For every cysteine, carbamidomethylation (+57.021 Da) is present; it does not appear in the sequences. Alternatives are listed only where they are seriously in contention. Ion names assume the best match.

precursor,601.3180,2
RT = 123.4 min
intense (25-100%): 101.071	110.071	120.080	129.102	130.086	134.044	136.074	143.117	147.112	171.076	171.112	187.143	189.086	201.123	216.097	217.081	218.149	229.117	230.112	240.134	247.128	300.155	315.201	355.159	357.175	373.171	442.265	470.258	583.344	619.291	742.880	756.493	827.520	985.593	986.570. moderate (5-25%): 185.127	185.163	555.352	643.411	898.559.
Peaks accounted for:
* 134.044 = y1 +D
* 247.128 = y2 +I
* 619.291 = y6
* 171.112 = b2 +GI
* 470.258 = b5 +IDA
* 583.344 = b6 +I
* 229.117 = y2-H2O
* 373.171 = y4-H2O
* 143.117 = a2
* 442.265 = a5
* 555.352 = a6
* 300.155 = int IDA
Putative IDs:
1) GIIDAILDGSID [0.85]
Elemental formula: C52H88N12O20
Calculated mass: 1200.6238 Da
Error: -1.9 ppm
Backbone bonds with an ion: 5 of 11
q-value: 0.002
Order not shown by the fragments: G1-I2, I3-A5, L7-S10

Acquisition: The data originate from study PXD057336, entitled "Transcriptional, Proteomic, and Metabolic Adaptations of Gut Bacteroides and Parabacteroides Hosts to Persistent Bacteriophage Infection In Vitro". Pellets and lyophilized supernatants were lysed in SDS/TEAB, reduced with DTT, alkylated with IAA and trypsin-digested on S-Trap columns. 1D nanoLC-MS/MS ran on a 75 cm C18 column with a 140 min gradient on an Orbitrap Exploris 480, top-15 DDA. Digestion of the proteins employed trypsin. For these measurements the instrument was Orbitrap Exploris 480 and fragmentation was done by HCD.